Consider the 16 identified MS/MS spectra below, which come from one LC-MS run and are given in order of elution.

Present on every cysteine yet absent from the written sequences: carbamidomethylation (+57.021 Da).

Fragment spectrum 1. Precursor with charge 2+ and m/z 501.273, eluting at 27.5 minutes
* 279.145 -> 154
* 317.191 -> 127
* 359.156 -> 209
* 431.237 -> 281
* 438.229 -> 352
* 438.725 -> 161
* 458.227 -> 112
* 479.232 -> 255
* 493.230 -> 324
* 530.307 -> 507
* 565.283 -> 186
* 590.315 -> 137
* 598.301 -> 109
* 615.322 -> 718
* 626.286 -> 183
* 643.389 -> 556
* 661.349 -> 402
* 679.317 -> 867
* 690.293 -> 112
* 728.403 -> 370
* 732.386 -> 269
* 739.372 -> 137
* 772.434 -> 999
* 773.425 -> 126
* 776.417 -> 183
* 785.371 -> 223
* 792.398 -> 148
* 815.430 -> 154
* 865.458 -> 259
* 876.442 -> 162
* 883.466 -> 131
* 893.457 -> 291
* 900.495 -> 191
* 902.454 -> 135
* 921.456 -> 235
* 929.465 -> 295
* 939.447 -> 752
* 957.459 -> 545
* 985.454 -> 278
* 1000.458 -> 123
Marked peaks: 359.156 (b3) | 431.237 (y3) | 530.307 (y4) | 643.389 (y5) | 772.434 (y6) | 883.466 (y7-17) | 900.495 (y7)
Peptide call: TQELVQQR (confidence 99%)
Order not fixed by the main ion series: Q6-R8

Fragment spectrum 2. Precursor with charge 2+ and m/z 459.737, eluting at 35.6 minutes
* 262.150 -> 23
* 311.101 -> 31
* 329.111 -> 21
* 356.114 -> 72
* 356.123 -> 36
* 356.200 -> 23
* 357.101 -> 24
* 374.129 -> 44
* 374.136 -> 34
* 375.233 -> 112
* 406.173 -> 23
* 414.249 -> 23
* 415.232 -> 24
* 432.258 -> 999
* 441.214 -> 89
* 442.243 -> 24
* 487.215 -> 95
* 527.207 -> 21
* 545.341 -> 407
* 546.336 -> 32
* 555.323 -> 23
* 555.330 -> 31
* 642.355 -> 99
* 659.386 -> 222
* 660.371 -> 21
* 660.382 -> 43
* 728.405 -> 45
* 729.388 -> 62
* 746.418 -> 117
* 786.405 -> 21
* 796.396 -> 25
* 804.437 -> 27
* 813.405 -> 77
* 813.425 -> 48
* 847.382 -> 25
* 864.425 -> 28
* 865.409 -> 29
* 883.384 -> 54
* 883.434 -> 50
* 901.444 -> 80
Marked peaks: 262.150 (y2) | 356.123 (b4-18) | 357.101 (b4-17) | 374.129 (b4) | 375.233 (y3) | 414.249 (y4-18) | 415.232 (y4-17) | 432.258 (y4) | 487.215 (b5) | 527.207 (b6-17) | 545.341 (y5) | 642.355 (y6-17) | 659.386 (y6) | 728.405 (y7-18) | 729.388 (y7-17) | 746.418 (y7) | 786.405 (y8-17)
Peptide call: DGSNLGLSR (confidence 99%)
Order not fixed by the main ion series: D1-G2, S8-R9

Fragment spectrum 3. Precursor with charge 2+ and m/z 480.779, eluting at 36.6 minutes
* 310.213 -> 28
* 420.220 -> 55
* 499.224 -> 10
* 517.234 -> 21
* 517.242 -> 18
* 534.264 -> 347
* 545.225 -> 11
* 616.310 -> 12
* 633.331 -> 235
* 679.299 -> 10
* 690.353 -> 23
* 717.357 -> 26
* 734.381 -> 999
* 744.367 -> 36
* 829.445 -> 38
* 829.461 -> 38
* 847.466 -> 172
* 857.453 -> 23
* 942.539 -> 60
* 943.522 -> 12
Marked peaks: 310.213 (b3-18) | 420.220 (y4) | 517.234 (y5-17) | 534.264 (y5) | 616.310 (y6-17) | 633.331 (y6) | 717.357 (y7-17) | 734.381 (y7) | 847.466 (y8)
Peptide call: ILTVNGTSR (confidence 99%)
Order not fixed by the main ion series: G6-R9

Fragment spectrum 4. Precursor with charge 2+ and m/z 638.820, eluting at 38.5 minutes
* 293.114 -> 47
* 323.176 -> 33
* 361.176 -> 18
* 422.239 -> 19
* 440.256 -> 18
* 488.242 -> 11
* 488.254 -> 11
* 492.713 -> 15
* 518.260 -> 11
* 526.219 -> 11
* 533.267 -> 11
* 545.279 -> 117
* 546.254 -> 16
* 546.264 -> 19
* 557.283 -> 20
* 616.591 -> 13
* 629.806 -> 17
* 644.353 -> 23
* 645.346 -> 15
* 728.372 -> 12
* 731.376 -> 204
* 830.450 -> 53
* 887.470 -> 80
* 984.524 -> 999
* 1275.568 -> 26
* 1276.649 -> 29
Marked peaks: 293.114 (b2) | 488.254 (y5) | 518.260 (a5) | 545.279 (y6) | 546.254 (b5) | 557.283 (y12^2) | 629.806 (prec-18^2) | 644.353 (y7) | 731.376 (y8) | 830.450 (y9) | 887.470 (y10) | 984.524 (y11)
Peptide call: YEPGVSVGGAGQR (confidence 99%)
Order not fixed by the main ion series: G9-R13

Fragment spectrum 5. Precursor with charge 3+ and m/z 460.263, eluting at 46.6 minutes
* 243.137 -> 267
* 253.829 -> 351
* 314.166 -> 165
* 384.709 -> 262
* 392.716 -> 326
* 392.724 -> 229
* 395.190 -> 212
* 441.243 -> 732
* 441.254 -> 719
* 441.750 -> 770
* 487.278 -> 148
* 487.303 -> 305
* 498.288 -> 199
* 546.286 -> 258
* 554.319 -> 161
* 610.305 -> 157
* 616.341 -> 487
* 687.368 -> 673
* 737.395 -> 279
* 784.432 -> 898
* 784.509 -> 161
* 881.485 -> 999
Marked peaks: 392.716 (y7^2) | 395.190 (internal PPAE) | 441.243 (y8^2) | 487.303 (y4) | 498.288 (b5) | 616.341 (y5) | 687.368 (y6) | 784.432 (y7) | 881.485 (y8)
Peptide call: AAIELPPAEKPSR (confidence 90%)
Order not fixed by the main ion series: A1-L5, K10-R13

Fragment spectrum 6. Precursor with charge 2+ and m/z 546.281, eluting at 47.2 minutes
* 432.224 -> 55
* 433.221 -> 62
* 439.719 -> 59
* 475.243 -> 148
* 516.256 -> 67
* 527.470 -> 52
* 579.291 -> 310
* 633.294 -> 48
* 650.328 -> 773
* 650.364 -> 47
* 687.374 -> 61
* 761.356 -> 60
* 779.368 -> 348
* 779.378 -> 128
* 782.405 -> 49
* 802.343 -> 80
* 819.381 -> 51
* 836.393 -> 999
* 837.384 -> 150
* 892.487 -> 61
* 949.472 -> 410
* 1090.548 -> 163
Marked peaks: 432.224 (y3) | 475.243 (y8^2) | 579.291 (y4) | 650.328 (y5) | 761.356 (y6-18) | 779.368 (y6) | 836.393 (y7) | 949.472 (y8)
Peptide call: AALGEAFEQR (confidence 99%)
Order not fixed by the main ion series: E8-R10

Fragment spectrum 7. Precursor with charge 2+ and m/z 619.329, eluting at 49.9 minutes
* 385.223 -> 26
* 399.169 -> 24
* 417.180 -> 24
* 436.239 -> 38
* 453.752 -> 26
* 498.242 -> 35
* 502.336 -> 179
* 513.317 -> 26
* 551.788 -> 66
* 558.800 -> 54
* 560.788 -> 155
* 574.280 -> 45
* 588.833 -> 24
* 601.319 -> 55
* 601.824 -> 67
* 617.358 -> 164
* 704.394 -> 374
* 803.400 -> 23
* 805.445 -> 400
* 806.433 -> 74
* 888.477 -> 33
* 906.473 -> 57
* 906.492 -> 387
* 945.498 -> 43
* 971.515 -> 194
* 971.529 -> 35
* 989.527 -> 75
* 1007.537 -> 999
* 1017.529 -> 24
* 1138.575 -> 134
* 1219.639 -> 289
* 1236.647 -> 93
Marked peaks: 453.752 (y8^2) | 502.336 (y4) | 560.788 (y10-18^2) | 617.358 (y5) | 704.394 (y6) | 805.445 (y7) | 888.477 (y8-18) | 906.492 (y8) | 989.527 (y9-18) | 1007.537 (y9) | 1138.575 (y10)
Peptide call: VMTTTSDLITR (confidence 99%)
Order not fixed by the main ion series: L8-R11

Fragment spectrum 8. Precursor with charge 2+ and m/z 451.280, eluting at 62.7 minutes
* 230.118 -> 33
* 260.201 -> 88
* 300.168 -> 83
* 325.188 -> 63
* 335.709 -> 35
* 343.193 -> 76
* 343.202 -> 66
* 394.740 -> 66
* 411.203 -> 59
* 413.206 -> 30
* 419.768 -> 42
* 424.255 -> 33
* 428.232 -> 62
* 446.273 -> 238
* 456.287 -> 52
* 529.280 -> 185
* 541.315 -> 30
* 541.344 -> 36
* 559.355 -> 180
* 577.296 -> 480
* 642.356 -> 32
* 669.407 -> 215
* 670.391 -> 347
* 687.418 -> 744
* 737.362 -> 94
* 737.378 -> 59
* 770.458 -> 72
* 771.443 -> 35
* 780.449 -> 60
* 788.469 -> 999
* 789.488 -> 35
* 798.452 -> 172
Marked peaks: 260.201 (y2) | 325.188 (b3-18) | 343.202 (b3) | 394.740 (y6^2) | 428.232 (internal QLW) | 446.273 (y3) | 456.287 (b4) | 529.280 (internal TQLW) | 541.315 (internal QLWL) | 559.355 (y4) | 642.356 (b5) | 670.391 (y5-17) | 687.418 (y5) | 770.458 (y6-18) | 771.443 (y6-17) | 788.469 (y6)
Peptide call: LTQLWLK (confidence 98%)
Order not fixed by the main ion series: L6-K7

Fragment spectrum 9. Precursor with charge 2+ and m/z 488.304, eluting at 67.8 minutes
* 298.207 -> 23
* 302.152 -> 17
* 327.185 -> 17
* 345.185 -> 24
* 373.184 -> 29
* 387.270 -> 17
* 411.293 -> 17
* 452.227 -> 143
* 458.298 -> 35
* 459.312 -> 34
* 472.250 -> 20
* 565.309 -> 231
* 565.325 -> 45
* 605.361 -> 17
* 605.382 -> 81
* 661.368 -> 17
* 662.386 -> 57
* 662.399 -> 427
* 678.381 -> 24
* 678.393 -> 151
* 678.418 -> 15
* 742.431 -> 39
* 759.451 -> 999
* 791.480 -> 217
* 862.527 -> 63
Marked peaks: 298.207 (b3) | 411.293 (b4) | 452.227 (y3) | 565.309 (y4) | 661.368 (y5-17) | 678.393 (y5) | 791.480 (y6) | 862.527 (y7)
Peptide call: LALLIYNR (confidence 99%)
Order not fixed by the main ion series: Y6-R8
Likely interfering peptide: TIPGFAVIR [z=2] - 387.270 (y3) | 605.382 (y5) | 662.399 (y6) | 759.451 (y7)

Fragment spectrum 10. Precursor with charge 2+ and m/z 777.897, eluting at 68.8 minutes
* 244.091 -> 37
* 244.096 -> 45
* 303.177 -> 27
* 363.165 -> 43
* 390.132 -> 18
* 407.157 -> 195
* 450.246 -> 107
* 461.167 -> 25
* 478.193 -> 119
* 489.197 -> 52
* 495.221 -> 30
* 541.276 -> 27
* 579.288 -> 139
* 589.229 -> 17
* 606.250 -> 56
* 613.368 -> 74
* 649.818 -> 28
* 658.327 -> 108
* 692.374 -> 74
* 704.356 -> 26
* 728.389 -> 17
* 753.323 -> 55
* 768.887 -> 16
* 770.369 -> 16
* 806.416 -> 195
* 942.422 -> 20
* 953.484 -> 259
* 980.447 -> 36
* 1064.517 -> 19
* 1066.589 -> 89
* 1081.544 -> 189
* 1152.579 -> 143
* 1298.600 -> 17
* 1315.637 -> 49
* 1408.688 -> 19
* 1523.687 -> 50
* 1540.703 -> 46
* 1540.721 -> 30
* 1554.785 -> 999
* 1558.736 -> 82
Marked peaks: 489.197 (b4) | 613.368 (y5) | 704.356 (y12^2) | 728.389 (y6) | 768.887 (prec-18^2) | 942.422 (b8) | 1066.589 (y9) | 1554.785 (prec)
Peptide call: FPDEPQLDPIVER (confidence 90%)
Order not fixed by the main ion series: P2-E4, P5-L7, P9-R13

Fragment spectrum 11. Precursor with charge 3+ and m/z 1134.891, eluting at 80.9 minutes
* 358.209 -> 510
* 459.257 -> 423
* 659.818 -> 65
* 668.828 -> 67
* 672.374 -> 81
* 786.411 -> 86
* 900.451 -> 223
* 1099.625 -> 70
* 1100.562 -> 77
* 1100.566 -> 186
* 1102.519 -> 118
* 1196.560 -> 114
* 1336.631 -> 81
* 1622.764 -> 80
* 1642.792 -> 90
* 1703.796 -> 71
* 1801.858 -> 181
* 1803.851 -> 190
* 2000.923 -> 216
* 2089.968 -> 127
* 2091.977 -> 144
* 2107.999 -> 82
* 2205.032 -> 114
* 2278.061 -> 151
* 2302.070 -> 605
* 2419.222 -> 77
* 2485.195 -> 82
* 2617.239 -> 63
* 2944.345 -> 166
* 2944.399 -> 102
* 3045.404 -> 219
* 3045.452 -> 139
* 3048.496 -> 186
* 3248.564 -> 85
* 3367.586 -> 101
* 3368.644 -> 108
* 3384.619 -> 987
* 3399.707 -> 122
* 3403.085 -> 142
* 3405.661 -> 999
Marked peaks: 358.209 (y3) | 459.257 (y4) | 659.818 (b14-18^2) | 668.828 (b14^2) | 672.374 (y6) | 786.411 (y7) | 900.451 (y8) | 1100.566 (y10) | 1102.519 (b22^2) | 1336.631 (b14) | 1703.796 (b17) | 2000.923 (b20-18) | 2089.968 (b21) | 2419.222 (y23) | 2485.195 (b25-18) | 2617.239 (b26) | 2944.399 (b29) | 3045.452 (b30)
Peptide call: MAVHDAASSNPAALFGYVSEANVSINNNVTPNK (confidence 90%)
Order not fixed by the main ion series: M1-N10, P11-L14, F15-Y17, V18-A21, S24-I25, N28-V29, P31-K33

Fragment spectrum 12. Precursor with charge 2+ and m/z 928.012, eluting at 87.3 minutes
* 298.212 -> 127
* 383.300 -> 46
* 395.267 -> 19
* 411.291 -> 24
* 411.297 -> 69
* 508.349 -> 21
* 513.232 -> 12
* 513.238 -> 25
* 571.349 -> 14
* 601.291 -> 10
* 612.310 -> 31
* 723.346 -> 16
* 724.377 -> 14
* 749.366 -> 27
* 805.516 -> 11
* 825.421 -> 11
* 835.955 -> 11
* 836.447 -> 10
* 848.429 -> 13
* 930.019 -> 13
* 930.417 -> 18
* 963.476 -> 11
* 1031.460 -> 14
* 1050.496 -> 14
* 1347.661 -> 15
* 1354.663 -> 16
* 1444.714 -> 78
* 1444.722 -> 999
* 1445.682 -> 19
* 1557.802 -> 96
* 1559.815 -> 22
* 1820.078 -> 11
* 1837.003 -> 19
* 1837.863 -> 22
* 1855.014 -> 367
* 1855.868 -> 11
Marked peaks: 298.212 (b3) | 383.300 (a4) | 395.267 (internal AILP) | 411.297 (b4) | 508.349 (b5) | 749.366 (y7) | 805.516 (b8) | 835.955 (y16^2) | 848.429 (y8) | 963.476 (y9) | 1050.496 (y10) | 1347.661 (y13) | 1444.722 (y14) | 1557.802 (y15) | 1855.014 (prec)
Peptide call: IAILPPSLSDVAGFNQGR (confidence 90%)
Order not fixed by the main ion series: I1-A2, P6-L8, A12-R18

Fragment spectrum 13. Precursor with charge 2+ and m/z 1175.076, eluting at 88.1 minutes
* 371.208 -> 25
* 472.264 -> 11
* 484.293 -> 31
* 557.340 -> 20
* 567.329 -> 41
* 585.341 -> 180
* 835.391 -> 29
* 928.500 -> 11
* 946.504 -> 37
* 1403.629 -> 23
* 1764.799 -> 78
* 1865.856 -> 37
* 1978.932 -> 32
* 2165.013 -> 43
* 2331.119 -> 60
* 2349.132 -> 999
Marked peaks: 371.208 (b3) | 484.293 (b4) | 567.329 (b5-18) | 585.341 (b5) | 835.391 (y7) | 928.500 (b8-18) | 946.504 (b8) | 1403.629 (y12) | 1764.799 (y15) | 1865.856 (y16) | 1978.932 (y17) | 2165.013 (y18) | 2349.132 (prec)
Peptide call: LAWLTPTYPDENLPFDEAEK (confidence 90%)
Order not fixed by the main ion series: L1-A2, P6-Y8, P9-L13, P14-K20

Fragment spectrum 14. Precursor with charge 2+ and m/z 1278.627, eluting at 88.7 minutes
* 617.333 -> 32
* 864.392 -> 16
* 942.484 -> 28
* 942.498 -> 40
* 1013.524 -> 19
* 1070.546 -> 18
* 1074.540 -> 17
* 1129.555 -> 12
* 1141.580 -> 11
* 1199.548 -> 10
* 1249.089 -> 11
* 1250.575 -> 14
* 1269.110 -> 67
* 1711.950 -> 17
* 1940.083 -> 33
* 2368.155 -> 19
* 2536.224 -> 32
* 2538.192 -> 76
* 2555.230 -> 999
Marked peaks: 617.333 (y5) | 864.392 (b8) | 942.484 (y8) | 1013.524 (y9) | 1070.546 (y10) | 1141.580 (y11) | 1250.575 (b12-18) | 2368.155 (y22)
Peptide call: STNVSNNFGSFLFAGAPLDNDQIK (confidence 90%)
Order not fixed by the main ion series: S1-T2, N3-F8, G9-F13, P17-D19, N20-K24

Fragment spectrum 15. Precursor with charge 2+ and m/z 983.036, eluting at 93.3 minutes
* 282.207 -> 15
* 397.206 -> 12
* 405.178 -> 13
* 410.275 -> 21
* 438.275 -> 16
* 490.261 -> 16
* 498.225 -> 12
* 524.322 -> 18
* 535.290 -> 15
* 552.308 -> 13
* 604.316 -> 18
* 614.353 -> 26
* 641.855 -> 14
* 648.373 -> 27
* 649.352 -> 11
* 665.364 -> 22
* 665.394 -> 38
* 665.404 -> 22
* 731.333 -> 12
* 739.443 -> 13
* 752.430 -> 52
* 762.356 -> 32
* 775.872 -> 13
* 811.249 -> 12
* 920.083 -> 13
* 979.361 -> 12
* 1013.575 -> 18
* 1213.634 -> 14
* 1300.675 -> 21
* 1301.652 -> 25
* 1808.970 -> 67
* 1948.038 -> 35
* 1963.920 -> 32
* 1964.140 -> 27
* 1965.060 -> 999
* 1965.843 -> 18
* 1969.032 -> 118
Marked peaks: 410.275 (a5) | 438.275 (b5) | 524.322 (a6) | 535.290 (b6-17) | 552.308 (b6) | 648.373 (b7-17) | 665.394 (b7) | 752.430 (b8) | 762.356 (y6) | 1213.634 (y10) | 1300.675 (y11) | 1808.970 (y16) | 1965.060 (prec)
Peptide call: VGPALNLSPQLINLMNDR (confidence 90%)
Order not fixed by the main ion series: V1-G2, P3-L5, P9-I12, N13-R18

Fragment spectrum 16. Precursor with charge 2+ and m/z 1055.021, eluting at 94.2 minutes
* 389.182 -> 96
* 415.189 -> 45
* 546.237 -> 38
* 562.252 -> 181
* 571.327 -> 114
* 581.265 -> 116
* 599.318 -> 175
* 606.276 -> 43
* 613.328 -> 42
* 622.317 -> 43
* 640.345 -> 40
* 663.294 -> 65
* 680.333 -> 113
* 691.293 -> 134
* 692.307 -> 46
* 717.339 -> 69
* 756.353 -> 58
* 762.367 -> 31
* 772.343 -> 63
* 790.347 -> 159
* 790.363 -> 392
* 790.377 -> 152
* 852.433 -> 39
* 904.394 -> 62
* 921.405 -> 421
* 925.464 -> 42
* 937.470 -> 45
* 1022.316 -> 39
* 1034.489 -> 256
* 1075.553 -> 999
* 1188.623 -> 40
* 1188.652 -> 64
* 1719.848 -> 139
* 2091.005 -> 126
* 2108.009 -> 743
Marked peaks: 415.189 (b4) | 562.252 (b5) | 581.265 (y4) | 680.333 (y5) | 691.293 (b6) | 762.367 (a7) | 772.343 (b7-18) | 790.363 (b7) | 921.405 (b8) | 1034.489 (b9) | 1075.553 (y9) | 1188.623 (y10)
Peptide call: DALDFEVMIPAQVVQYDR (confidence 90%)
Order not fixed by the main ion series: D1-D4, P10-V13, Q15-R18

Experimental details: The proteins underwent trypsin digestion. Spectra from timsTOF HT.